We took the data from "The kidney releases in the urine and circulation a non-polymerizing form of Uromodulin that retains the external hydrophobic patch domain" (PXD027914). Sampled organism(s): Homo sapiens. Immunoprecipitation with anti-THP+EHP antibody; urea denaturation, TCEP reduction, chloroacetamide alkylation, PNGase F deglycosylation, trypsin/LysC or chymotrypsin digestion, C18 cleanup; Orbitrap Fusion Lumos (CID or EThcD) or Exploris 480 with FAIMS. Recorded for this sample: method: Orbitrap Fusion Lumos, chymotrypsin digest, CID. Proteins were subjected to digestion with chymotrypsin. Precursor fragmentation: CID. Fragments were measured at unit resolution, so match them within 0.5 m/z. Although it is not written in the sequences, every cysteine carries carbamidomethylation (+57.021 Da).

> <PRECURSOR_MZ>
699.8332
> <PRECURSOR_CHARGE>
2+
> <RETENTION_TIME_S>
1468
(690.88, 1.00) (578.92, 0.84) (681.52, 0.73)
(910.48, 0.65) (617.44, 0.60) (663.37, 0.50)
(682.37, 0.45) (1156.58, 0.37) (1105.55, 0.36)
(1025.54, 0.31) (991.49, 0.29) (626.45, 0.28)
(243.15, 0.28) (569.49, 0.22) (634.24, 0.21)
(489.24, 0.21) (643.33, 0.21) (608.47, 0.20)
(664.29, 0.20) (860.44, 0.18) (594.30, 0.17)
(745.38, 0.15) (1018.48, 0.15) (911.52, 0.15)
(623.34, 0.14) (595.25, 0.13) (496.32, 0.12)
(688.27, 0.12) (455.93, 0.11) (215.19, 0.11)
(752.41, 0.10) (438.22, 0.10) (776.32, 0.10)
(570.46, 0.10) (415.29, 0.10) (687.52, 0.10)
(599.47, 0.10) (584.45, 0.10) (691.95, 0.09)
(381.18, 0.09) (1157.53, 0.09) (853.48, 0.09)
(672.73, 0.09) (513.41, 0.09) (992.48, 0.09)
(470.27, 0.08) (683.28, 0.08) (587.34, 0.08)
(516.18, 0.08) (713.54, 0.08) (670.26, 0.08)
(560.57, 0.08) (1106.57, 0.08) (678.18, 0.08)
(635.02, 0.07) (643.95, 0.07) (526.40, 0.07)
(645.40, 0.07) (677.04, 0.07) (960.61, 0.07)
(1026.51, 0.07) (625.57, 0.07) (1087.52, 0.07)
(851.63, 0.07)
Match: IEMDGTENKSKF (99%)
Molecular formula: C59H95N15O22S
Precursor error: +1.5 ppm
Share of listed intensity explained: 51%
Backbone bonds with an ion: 10 of 11
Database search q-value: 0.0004
Species: Homo sapiens
Measured neutral mass: 1397.652 Da
Explained peaks: 215.19: a2 | 243.15: b2 | 381.18: y3 | 455.93: y8 2+ | 489.24: b4 | 513.41: y9 2+ | 578.92: y10 2+ | 617.44: b11 2+ | 623.34: y5 | 643.33: y11 2+ | 690.88: p-H2O 2+ | 752.41: y6 | 776.32: b7 | 853.48: y7 | 910.48: y8 | 911.52: y8 iso1 | 1018.48: b9 | 1025.54: y9 | 1026.51: y9 iso1 | 1087.52: b10-H2O | 1105.55: b10 | 1106.57: b10 iso1 | 1156.58: y10 | 1157.53: y10 iso1